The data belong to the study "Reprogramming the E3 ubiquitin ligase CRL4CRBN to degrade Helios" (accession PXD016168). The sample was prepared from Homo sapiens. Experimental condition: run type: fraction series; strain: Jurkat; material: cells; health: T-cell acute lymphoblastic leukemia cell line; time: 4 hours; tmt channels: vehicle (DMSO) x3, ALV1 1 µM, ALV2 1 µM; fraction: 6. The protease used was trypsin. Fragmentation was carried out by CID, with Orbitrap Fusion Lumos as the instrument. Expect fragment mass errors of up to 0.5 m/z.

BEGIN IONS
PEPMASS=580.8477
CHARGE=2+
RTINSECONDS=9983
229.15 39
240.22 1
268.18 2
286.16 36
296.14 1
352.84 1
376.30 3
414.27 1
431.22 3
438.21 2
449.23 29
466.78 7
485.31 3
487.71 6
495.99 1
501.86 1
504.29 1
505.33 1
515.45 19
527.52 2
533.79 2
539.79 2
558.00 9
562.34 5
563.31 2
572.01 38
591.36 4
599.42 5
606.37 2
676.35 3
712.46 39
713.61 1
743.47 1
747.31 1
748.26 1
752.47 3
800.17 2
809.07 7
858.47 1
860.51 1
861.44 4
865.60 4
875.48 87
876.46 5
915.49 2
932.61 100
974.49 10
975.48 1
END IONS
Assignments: y2 (229.15) | y3 (286.16) | y4-H2O (431.22) | y4 (449.23) | b3 (485.31) | y5 (562.34) | y5 isotope (563.31) | p-H2O^2+ (572.01) | b4 (599.42) | y6 (676.35) | b5 (712.46) | b5 isotope (713.61) | b6 (875.48) | b6 isotope (876.46) | b7 (932.61)
Top candidate: [+229.1629]-AIANLYGPL (firm, 99%)
PTMs: a TMT 6/10/11-plex tag on the N-terminus
Share of listed intensity explained: 78%
Bonds covered: 5 of 8
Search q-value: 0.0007
Precursor neutral mass: 1159.681 Da
Termini: one end was not made by the enzyme
Residues the ladder does not order: A1-A3, P8-L9